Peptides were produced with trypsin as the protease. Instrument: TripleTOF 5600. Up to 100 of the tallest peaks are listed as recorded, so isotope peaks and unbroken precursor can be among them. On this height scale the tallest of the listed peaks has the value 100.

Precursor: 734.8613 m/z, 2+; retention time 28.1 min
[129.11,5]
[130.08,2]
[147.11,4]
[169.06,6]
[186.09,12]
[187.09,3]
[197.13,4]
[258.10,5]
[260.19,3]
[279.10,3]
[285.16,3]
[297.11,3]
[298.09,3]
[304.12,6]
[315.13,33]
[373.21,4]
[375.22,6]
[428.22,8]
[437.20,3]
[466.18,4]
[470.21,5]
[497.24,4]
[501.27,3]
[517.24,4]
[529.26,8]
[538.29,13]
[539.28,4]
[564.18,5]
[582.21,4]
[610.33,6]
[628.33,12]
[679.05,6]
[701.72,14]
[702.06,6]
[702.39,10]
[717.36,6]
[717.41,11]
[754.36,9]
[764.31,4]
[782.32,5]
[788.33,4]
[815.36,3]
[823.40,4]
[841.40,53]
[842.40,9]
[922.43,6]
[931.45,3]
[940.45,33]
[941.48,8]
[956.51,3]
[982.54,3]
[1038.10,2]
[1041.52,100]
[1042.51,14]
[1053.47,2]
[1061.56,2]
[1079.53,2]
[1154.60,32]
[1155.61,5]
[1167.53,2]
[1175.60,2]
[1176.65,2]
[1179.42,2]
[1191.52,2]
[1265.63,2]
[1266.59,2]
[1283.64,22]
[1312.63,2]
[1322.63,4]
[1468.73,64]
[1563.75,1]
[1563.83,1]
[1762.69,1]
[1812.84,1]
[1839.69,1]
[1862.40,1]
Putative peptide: GQEITVSTDYDIK, probability 0.99
Modified residues: none
Precursor error: -0.9 ppm
Share of listed intensity explained: 71%
Stretches of unproven order: G1-Q2, T8-D9, D11-I12
Peak identities:
147.11 y1
169.06 b2-NH3
186.09 b2
187.09 b2 isotope
297.11 b3-H2O
315.13 b3
375.22 y3
428.22 b4
501.27 a5
529.26 b5
538.29 y4
610.33 b6-H2O
628.33 b6
754.36 y6
823.40 y7-H2O
841.40 y7
842.40 y7 isotope
931.45 b9
940.45 y8
1041.52 y9
1042.51 y9 isotope
1154.60 y10
1191.52 b11-H2O
1265.63 y11-H2O
1266.59 y11-NH3
1283.64 y11
1322.63 b12
1468.73 parent